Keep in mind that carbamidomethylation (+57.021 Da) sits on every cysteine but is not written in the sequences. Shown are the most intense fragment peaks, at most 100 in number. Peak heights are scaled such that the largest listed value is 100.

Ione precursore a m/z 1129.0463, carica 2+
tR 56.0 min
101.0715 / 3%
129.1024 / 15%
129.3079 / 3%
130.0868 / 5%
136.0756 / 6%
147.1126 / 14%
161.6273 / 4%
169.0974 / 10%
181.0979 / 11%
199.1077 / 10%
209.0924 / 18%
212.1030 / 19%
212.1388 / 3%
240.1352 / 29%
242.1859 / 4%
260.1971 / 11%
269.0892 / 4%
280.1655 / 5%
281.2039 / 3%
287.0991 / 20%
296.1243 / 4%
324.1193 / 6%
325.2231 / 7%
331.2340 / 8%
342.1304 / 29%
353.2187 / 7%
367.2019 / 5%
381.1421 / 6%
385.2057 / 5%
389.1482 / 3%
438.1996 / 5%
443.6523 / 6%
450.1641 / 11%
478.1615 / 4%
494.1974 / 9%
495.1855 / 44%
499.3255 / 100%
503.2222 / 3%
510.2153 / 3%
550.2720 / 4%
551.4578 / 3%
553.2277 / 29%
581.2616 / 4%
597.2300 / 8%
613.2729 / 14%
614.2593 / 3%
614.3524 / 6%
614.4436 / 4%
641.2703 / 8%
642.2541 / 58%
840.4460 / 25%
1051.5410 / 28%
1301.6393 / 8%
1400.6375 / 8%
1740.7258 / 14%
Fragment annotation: 147.1126 y1 +K, 260.1971 y2 +L, 331.2340 y3 +A, 499.3255 y5 +PA, 614.3524 y6 +D, 840.4460 y8 +PE, 1051.5410 y10 +PN, 1301.6393 y12 +SY, 129.1024 y1-H2O, 130.0868 y1-NH3, 242.1859 y2-H2O, 209.0924 b2-NH3, 324.1193 b3-NH3, 381.1421 b4-NH3, 494.1974 b5-H2O, 495.1855 b5-NH3, 641.2703 b6-H2O, 642.2541 b6-NH3, 101.0715 a1, 169.0974 internal PA, 181.0979 internal PT-H2O, 199.1077 internal PT, 212.1030 internal PN, 240.1352 internal PAA, 287.0991 internal DGN, 342.1304 internal PED, 353.2187 internal PAAL, 385.2057 internal PTVS, 438.1996 internal PNPE, 553.2277 internal PNPED, 136.0756 imm. Y
Proposed peptide: QPDGNFPTVSYPNPEDPAALK (0.90)
Modified residues: none; Monoisotopic mass: 2256.0699 Da; Error: +3.6 ppm; Cleavages seen: 8 of 20; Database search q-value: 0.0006; Source protein: Phosphoglucomutase (HMPREF9195_01812, A0AA87NTH3); Neutral mass: 2256.078 Da

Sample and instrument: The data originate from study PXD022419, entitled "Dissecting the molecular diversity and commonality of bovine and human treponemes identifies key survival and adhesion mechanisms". Conditions of this sample: material: cell pellet. Peptides were produced with trypsin as the protease. Spectra were acquired on Q Exactive.